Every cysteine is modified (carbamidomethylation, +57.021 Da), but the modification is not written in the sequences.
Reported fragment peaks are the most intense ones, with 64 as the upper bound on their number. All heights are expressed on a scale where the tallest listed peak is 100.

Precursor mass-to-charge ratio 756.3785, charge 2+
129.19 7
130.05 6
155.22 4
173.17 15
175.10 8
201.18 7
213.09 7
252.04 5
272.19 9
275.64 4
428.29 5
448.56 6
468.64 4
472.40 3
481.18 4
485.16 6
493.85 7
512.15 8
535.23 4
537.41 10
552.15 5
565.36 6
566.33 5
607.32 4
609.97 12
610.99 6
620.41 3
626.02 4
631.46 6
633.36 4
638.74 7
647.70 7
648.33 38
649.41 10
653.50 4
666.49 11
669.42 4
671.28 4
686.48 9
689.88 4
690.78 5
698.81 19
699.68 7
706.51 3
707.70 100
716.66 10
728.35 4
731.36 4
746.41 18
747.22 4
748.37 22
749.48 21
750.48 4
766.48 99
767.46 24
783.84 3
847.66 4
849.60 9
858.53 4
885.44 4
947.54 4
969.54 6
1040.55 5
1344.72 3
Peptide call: SLLNHT[Phospho]PPSGRPR, confident
Modified residues: phosphorylation on T6 | Molecular formula: C61H103N22O21P | Mass error: +1.2 ppm | Bonds covered: 6 of 12 | Source protein: Serine/threonine-protein kinase tousled-like 1 (TLK1, Q9UKI8) | Position in protein: 33-45 | Protein's organism: Homo sapiens | Neutral mass: 1510.742 Da | Residues whose order the peaks leave open: S1-L2, L3-H5, P8-R11
Fragment annotation: a2+ = 173.17; y1+ = 175.10; b2+ = 201.18; y2+ = 272.19; a5+ = 537.41; b5+ = 565.36; b12-H3PO4++ = 620.41; b6-H3PO4+ = 648.33; b6-H3PO4+ iso1 = 649.41; y6+ = 669.42; precursor-H3PO4++ = 707.70; b6-H2O+ = 728.35; b6+ = 746.41; b6+ iso1 = 747.22; y7+ = 766.48; y7+ iso1 = 767.46; y8-H3PO4+ = 849.60; y8+ = 947.54

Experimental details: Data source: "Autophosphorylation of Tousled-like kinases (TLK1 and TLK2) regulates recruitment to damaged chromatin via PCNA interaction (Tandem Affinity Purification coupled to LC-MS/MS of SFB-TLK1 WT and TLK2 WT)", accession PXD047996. Sample species: Homo sapiens. The study asks how Tousled-like kinases TLK1 and TLK2 are recruited to damaged chromatin. This dataset holds tandem affinity purification mass spectrometry of tagged wild-type TLK1 and TLK2 expressed in HEK293T cells to identify their interaction partners. MS instrument: Orbitrap Fusion. Fragment tolerance: 0.5 m/z.